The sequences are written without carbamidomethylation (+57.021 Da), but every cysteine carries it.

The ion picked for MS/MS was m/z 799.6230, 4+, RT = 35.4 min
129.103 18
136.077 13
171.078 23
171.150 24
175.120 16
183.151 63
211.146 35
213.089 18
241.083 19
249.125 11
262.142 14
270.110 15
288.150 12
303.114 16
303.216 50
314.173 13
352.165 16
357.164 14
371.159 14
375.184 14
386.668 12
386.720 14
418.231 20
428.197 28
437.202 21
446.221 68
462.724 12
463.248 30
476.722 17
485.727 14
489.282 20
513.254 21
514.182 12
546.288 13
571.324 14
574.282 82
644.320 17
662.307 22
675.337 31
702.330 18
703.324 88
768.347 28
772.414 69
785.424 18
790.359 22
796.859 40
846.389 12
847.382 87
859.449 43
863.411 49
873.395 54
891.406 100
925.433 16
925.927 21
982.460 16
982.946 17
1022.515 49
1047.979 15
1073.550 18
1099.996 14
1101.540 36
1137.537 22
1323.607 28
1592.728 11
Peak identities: y2 +RK = 303.216; y4 +AD = 489.282; y6 +PW = 772.414; y7 +S = 859.449; y8 +Y = 1022.515; y9 +D = 1137.537; y11 +GE = 1323.607; y11^2+ = 662.307; y13^2+ +PD = 768.347; y14^2+ +G = 796.859; y15^2+ +T = 847.382; y17^2+ +GV = 925.433; y18^2+ +N = 982.460; y19^2+ +M = 1047.979; b2 +RM = 288.150; b3 +S = 375.184; b4 +A = 446.221; b5 +Q = 574.282; b6 +E = 703.324; b6^2+ = 352.165; b7 +S = 790.359; b8 +T = 891.406; b10 +PI = 1101.540; b13^2+ +MNG = 702.330; y1-H2O = 129.103; b8-H2O = 873.395; b8-H2O^2+ = 437.202; b9-H2O^2+ = 485.727; a5 = 546.288; a8 = 863.411; a10 = 1073.550; int PI-CO = 183.151; int PI = 211.146; int PD = 213.089; int GPD = 270.110; int MNG = 303.114; int TGPD = 371.159; int PIMNG = 513.254; int PDGED = 514.182; Imm-Y = 136.077
Matches:
  RMSAQESTPIMNGVTGPDGEDYSPWADRK 99%
Molecular formula: C134H207N39O48S2
Explained intensity: 76%
Source protein: BAR/IMD domain-containing adapter protein 2 (BAIAP2, Q9UQB8)
Position in protein: 289-317
Species: Homo sapiens
Residues the ladder does not order: R1-M2, P9-I10, P17-D18, G19-E20, P24-W25, A26-D27, R28-K29

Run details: Material from Homo sapiens was analysed. Fragmentation mode: HCD.